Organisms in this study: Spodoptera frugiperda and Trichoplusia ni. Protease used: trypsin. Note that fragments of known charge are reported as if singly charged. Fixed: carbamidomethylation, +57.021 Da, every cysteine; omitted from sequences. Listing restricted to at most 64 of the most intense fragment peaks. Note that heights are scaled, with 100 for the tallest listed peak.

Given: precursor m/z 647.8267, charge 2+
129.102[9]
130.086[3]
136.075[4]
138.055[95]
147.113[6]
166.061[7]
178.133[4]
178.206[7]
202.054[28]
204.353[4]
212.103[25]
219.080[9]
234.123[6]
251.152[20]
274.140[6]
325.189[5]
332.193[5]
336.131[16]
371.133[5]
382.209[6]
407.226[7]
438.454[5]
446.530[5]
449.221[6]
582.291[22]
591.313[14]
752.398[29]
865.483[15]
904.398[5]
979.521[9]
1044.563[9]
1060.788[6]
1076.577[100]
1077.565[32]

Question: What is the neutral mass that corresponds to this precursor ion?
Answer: Evaluating 2 × (m/z − 1.00728) gives 1293.639 Da.

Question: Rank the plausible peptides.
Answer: AM(+15.99)PNLGITYGNK
Match confidence: 99%
Also possible: n/a

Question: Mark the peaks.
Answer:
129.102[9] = y1-H2O
130.086[3] = y1-NH3
136.075[4] = Imm-Y
138.055[95] = n/a
147.113[6] = y1
166.061[7] = n/a
178.133[4] = n/a
178.206[7] = n/a
202.054[28] = n/a
204.353[4] = n/a
212.103[25] = n/a
219.080[9] = b2
234.123[6] = n/a
251.152[20] = n/a
274.140[6] = n/a
325.189[5] = internal PNL
332.193[5] = n/a
336.131[16] = n/a
371.133[5] = n/a
382.209[6] = internal PNLG
407.226[7] = n/a
438.454[5] = n/a
446.530[5] = n/a
449.221[6] = n/a
582.291[22] = y5
591.313[14] = n/a
752.398[29] = y7
865.483[15] = y8
904.398[5] = n/a
979.521[9] = y9
1044.563[9] = n/a
1060.788[6] = n/a
1076.577[100] = y10
1077.565[32] = n/a

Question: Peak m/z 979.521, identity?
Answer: The ion y9 gives the peak at m/z 979.521; it corresponds to the last 9 residues (NLGITYGNK), charge 1+.

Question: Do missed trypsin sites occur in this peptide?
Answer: None.

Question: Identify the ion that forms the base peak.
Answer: Peak m/z 1076.577 -> y10: the last 10 residues (PNLGITYGNK), charge 1+.

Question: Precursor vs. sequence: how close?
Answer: The deviation from the calculated m/z of 647.8266 is +0.1 ppm.